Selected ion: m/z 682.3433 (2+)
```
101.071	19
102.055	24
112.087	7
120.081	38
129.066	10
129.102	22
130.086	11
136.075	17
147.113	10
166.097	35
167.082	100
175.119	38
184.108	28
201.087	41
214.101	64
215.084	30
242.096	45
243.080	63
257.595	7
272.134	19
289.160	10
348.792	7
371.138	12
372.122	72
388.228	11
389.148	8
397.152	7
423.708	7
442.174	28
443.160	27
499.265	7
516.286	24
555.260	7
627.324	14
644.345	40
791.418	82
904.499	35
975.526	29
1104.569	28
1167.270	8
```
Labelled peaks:
175.119: y1 +R
289.160: y2 +N
388.228: y3 +V
516.286: y4 +Q
644.345: y5 +Q
791.418: y6 +F
904.499: y7 +L
975.526: y8 +A
1104.569: y9 +E
389.148: b3 +QME
272.134: y2-NH3
499.265: y4-NH3
627.324: y5-NH3
242.096: b2-H2O
243.080: b2-NH3
371.138: b3-H2O
372.122: b3-NH3
442.174: b4-H2O
443.160: b4-NH3
555.260: b5-H2O
101.071: a1
201.087: EA internal
102.055: imm E
112.087: imm R-NH3
120.081: imm F
Top hit: QMEALFQQVNR
Probability: 0.99
Modified residues: none | Calculated mass: 1362.6714 Da | Error: +0.5 ppm | Protein: Beta-lactamase superfamily domain protein (BG04_2245, A0A0B6AP68) | Measured neutral mass: 1362.672 Da | Residues whose order the peaks leave open: Q1-M2

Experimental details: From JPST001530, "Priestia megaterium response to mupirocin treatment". Biological source: Priestia megaterium NBRC 15308 = ATCC 14581. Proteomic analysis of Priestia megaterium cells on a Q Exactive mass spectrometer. Experimental condition: strain: NBRC 15308 (ATCC 14581). Enzyme used for proteolysis: trypsin. Mass spectrometer used: Q Exactive.